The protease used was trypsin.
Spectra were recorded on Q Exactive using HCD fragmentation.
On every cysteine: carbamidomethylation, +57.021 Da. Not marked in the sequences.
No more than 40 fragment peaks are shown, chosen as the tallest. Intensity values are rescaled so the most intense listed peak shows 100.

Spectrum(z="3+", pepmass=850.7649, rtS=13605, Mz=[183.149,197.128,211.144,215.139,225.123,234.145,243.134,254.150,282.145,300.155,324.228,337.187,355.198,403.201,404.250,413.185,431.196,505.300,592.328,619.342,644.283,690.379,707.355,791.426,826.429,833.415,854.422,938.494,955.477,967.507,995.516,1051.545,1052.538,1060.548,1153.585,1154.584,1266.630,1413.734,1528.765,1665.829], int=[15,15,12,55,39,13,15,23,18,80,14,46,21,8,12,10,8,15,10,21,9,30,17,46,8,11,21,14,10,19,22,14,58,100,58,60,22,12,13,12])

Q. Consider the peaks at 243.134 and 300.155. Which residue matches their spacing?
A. The observed gap, 57.021, agrees with the residue mass of glycine (G), 57.021.

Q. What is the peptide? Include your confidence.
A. ELGMPIIMHDFITGGFTANTGLSK 0.99

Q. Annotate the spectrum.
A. y2 = 234.145 | y4 = 404.250 | y5 = 505.300 | y6 = 619.342 | y7 = 690.379 | y8 = 791.426 | y9 = 938.494 | y10 = 995.516 | y11 = 1052.538 | y12 = 1153.585 | y14 = 1413.734 | y15 = 1528.765 | y16 = 1665.829 | y16(2+) = 833.415 | y18(2+) = 955.477 | y20(2+) = 1060.548 | y22(2+) = 1154.584 | b2 = 243.134 | b3 = 300.155 | b4 = 431.196 | y20-18(2+) = 1051.545 | b2-18 = 225.123 | b3-18 = 282.145 | b4-18 = 413.185 | a2 = 215.139 | a4 = 403.201 | internal PI-28 = 183.149 | internal PI = 211.144 | internal PII = 324.228 | internal PIIMH = 592.328 | internal PIIMHD = 707.355

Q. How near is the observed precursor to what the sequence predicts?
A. Calculated m/z 850.7625 implies an error of +2.8 ppm.

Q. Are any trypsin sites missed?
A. No.

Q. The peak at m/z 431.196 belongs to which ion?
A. Peak m/z 431.196 -> b4: the first 4 residues (ELGM), charge 1+.

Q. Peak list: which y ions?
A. y2, y4, y5, y6, y7, y8, y9, y10, y11, y12, y14, y15, y16, y18, y20 and y22.